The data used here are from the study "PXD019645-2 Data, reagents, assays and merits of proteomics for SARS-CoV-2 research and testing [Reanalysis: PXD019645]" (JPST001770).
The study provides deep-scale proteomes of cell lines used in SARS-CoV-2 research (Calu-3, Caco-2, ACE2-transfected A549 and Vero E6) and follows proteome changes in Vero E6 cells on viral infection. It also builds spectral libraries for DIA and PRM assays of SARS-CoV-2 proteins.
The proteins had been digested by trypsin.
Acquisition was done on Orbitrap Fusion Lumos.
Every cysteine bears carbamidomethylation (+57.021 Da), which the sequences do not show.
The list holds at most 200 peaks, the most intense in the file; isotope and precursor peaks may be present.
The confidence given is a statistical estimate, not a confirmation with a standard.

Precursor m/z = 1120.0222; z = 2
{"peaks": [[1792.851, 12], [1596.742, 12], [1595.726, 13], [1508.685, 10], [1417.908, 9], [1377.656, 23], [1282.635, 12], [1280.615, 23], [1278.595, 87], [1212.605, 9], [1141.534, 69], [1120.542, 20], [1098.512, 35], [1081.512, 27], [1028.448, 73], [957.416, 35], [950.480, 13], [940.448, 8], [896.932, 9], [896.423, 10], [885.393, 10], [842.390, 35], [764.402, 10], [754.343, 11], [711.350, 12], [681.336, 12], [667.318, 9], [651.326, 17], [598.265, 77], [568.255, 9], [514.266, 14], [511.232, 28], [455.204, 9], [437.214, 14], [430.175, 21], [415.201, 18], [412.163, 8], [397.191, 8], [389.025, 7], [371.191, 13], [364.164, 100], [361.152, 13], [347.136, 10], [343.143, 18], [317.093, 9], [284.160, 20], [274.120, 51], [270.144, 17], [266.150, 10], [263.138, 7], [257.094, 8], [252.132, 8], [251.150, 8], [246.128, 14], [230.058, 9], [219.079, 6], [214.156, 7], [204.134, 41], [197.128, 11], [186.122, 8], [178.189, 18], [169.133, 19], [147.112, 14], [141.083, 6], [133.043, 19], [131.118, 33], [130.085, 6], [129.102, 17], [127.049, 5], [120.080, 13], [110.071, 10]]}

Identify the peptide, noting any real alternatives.
* LCSSPVSMVHLADMLSFCGK (very high)

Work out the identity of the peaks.
| m/z | ion |
|---|---|
| 110.071 | immonium H |
| 120.080 | immonium F |
| 129.102 | y1-H2O |
| 130.085 | y1-NH3 |
| 133.043 | immonium C(cam) |
| 147.112 | y1 |
| 169.133 | internal-PV-CO |
| 186.122 | y2-H2O |
| 197.128 | internal-PV |
| 204.134 | y2 |
| 219.079 | internal-SM |
| 246.128 | a2 |
| 251.150 | internal-HL |
| 266.150 | internal-SPV-H2O |
| 274.120 | b2 |
| 284.160 | internal-SPV |
| 343.143 | b3-H2O |
| 347.136 | y3-NH3 |
| 361.152 | b3 |
| 364.164 | y3 |
| 371.191 | internal-SSPV |
| 415.201 | internal-PVSM |
| 430.175 | b4-H2O |
| 437.214 | internal-HLAD |
| 455.204 | internal-SMVH |
| 511.232 | y4 |
| 514.266 | internal-PVSMV |
| 598.265 | y5 |
| 651.326 | internal-PVSMVH |
| 711.350 | y6 |
| 842.390 | y7 |
| 896.423 | y16++ |
| 896.932 | y16++ 13C |
| 957.416 | y8 |
| 1028.448 | y9 |
| 1098.512 | b10 |
| 1141.534 | y10 |
| 1278.595 | y11 |
| 1282.635 | b12 |
| 1377.656 | y12 |
| 1508.685 | y13 |
| 1595.726 | y14 |
| 1596.742 | y14 13C |

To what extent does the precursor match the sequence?
A theoretical m/z of 1120.0225 puts the error at -0.3 ppm.

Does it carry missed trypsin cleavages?
Zero.

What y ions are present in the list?
y1, y2, y3, y4, y5, y6, y7, y8, y9, y10, y11, y12, y13, y14 and y16.